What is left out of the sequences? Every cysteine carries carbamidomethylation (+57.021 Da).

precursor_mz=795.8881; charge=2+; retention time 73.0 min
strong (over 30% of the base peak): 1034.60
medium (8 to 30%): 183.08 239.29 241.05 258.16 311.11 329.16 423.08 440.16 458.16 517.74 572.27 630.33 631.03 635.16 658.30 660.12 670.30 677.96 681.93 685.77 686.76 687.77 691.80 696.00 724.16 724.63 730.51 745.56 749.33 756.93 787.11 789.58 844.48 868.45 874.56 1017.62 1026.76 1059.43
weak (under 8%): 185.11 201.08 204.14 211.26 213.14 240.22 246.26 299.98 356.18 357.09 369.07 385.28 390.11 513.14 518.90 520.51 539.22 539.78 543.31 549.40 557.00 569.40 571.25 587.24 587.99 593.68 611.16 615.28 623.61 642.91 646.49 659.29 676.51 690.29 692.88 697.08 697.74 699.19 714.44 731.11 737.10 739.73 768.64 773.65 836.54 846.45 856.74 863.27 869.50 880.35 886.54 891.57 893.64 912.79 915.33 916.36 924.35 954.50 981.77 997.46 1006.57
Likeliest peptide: EAQEVCEDLSALVK
Probability: 99%
Elemental formula: C66H111N17O26S
Calculated mass: 1589.7607 Da
Precursor mass error: +0.6 ppm
Intensity explained: 31%
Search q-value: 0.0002
Protein: Dystonin (Dst, Q91ZU6)
Position in protein: 4726-4739
Species: Mus musculus
Observed mass: 1589.762 Da
Peak assignments:
m/z 183.08: b2-H2O
m/z 201.08: b2
m/z 246.26: y2
m/z 311.11: b3-H2O
m/z 329.16: b3
m/z 440.16: b4-H2O
m/z 458.16: b4
m/z 539.22: b5-H2O
m/z 630.33: y6
m/z 696.00: y12++
m/z 745.56: y7
m/z 787.11: parent-H2O++
m/z 846.45: b7
m/z 874.56: y8
m/z 1017.62: y9-NH3
m/z 1034.60: y9

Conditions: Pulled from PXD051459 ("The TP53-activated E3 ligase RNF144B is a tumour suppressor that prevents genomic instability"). The sample derives from Mus musculus. The sample: material: oncogene-expressing (E1A, HRas G12V) mouse embryonic fibroblasts; genotype: control shRNA (Renilla); medium: DMEM with 10% FBS. Protein cleavage by trypsin. Fragmentation: HCD; instrument: Orbitrap Eclipse. MS2 resolution: low (0.5 m/z tolerance).